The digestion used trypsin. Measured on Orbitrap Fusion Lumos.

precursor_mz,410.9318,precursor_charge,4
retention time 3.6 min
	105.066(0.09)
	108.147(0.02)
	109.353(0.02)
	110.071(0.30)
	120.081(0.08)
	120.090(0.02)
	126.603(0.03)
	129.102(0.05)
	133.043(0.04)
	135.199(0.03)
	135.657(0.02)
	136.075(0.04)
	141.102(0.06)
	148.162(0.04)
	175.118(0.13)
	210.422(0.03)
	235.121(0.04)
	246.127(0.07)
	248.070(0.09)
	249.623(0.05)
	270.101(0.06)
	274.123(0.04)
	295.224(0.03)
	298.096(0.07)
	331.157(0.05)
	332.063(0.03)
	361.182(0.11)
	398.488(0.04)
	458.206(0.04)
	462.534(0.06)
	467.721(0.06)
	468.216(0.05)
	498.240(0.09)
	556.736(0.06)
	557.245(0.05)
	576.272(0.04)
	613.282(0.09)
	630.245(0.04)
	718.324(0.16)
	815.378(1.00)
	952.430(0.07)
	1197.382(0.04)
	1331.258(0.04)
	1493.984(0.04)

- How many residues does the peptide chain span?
  A total of 14 residues.

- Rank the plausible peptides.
  * APSC(+57.02)IC(+57.02)HPGYHGER | 99%

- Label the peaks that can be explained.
  815.378 = y(7), 110.071 = imm(H), 718.324 = y(6), 175.118 = y(1), 361.182 = y(3), 613.282 = y(10) 2+, 498.240 = y(4), 248.070 = int(SC(+57.02)), 246.127 = int(C(+57.02)I-CO), 298.096 = int(C(+57.02)H), 952.430 = y(8), 141.102 = a(2), 270.101 = int(C(+57.02)H-CO), 467.721 = y(8)-H2O 2+, 556.736 = y(9) 2+, 462.534 = y(11) 3+, 249.623 = y(4) 2+, 331.157 = y(5) 2+, 458.206 = int(PSC(+57.02)I), 133.043 = imm(C(cam)), 274.123 = int(C(+57.02)I), 136.075 = imm(Y)

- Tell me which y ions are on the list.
  y1, y3, y4, y5, y6, y7, y8, y9, y10 and y11.

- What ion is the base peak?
  m/z 815.378 is labelled y(7), which refers to the last 7 residues (PGYHGER), charge 1+.